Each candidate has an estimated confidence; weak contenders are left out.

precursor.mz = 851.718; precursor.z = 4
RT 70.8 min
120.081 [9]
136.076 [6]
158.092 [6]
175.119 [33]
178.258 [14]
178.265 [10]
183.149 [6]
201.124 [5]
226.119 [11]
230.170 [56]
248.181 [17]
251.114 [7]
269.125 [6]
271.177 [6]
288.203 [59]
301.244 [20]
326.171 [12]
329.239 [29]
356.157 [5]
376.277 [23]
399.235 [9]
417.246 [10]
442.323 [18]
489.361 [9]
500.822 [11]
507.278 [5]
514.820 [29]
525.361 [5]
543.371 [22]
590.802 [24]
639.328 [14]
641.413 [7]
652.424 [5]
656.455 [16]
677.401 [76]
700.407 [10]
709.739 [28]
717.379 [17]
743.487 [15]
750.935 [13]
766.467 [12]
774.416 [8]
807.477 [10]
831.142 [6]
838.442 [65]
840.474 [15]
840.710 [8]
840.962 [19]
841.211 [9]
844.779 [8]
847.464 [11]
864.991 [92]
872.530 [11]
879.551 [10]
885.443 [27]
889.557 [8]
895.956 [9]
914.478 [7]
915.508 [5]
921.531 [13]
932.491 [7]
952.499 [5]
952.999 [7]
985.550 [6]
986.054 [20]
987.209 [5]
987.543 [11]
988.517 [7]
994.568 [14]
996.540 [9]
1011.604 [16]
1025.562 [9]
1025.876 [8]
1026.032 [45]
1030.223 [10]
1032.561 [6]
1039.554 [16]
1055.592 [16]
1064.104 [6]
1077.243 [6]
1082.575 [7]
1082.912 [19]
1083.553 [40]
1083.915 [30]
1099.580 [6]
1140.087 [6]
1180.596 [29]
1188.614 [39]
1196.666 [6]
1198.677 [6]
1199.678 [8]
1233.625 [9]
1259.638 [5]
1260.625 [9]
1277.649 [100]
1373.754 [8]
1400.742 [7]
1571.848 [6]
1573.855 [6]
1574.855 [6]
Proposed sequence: (+229.16)-VLTLSERPLDFLDLERPPPTPQNEEIR, almost certain, 99%
Mods: a TMT 6/10/11-plex tag on the N-terminus | Theoretical neutral mass: 3402.8350 Da | Bonds covered: 22 of 26 | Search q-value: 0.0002 | Order not shown by the fragments: L9-D10, P19-T20, P21-Q22, N23-E24
Matched peaks: 1277.649 (y11), 864.991 (b13++), 677.401 (b10++), 838.442 (y14++), 288.203 (y2), 230.170 (tag ion), 1026.032 (y17++), 1083.553 (y9), 1188.614 (y20++), 175.119 (y1), 514.820 (b7++), 329.239 (b1), 1180.596 (y10), 709.739 (b16+++), 885.443 (y7), 590.802 (y10++), 543.371 (b3), 986.054 (b15++), 301.244 (a1), 442.323 (b2), 717.379 (y12++), 656.455 (b4), 1055.592 (b16-NH3++), 1039.554 (b25+++), 1011.604 (b7-NH3), 840.474 (b20+++), 743.487 (b5), 639.328 (y11++), 750.935 (b11++), 921.531 (b14++), 326.171 (internal-PLD), 872.530 (b6), 226.119 (internal-PQ), 847.464 (parent-NH3++++), 417.246 (y3), 807.477 (b12++), 399.235 (y3-H2O), 996.540 (b24+++), 120.081 (Imm-F), 1260.625 (y11-NH3), 895.956 (y15++), 1025.876 (y26+++), 844.779 (y21+++), 952.999 (y16++ M+1), 271.177 (y2-NH3), 158.092 (y1-NH3), 1064.104 (b16++), 1140.087 (y19++), 1077.243 (b26+++), 915.508 (b22+++), 525.361 (b3-H2O), 952.499 (y16++), 201.124 (internal-LS), 1259.638 (y11-H2O)
Probably co-isolated: (+229.16)-DSITNATVLLDYHLNYLK(+229.16), 3+, precursor 851.14. Ions: 376.277 (y1), 489.361 (y2), 652.424 (y3), 766.467 (y4), 879.551 (y5), 932.491 (b7)

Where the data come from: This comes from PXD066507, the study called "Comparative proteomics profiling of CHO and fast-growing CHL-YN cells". Source organism: Cricetulus griseus. Conditions of this sample: tmt channels: CHO-K1-IgG cells, CHL-YN-IgG cells, lung tissue (triplicates); fraction: 12. For digestion, trypsin was used. Acquired on Orbitrap Fusion Lumos with HCD.